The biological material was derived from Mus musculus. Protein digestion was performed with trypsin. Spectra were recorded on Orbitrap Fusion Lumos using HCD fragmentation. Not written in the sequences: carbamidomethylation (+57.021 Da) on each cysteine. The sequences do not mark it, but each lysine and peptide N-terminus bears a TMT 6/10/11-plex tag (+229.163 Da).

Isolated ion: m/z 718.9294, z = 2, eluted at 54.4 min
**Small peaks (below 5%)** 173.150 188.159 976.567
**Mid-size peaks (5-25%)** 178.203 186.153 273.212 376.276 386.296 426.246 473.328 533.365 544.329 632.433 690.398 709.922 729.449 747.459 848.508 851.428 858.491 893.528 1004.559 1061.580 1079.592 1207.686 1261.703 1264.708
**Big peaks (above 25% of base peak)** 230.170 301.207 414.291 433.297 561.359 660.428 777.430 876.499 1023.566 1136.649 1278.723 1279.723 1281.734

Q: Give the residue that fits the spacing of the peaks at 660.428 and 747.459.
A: gap=87.031; residue=serine (S); residue mass=87.032

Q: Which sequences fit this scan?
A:
* ALFVSEQGK | 99%

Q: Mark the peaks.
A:
230.170 cleaved tag
273.212 a1+
301.207 b1+
376.276 y1+
386.296 a2+
414.291 b2+
433.297 y2+
533.365 a3+
544.329 y3-NH3+
561.359 b3+
632.433 a4+
660.428 b4+
690.398 y4+
709.922 precursor-H2O++
729.449 b5-H2O+
747.459 b5+
777.430 y5+
848.508 a6+
858.491 b6-H2O+
876.499 b6+
976.567 a7+
1004.559 b7+
1023.566 y7+
1061.580 b8+
1136.649 y8+

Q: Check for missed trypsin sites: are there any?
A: There are none.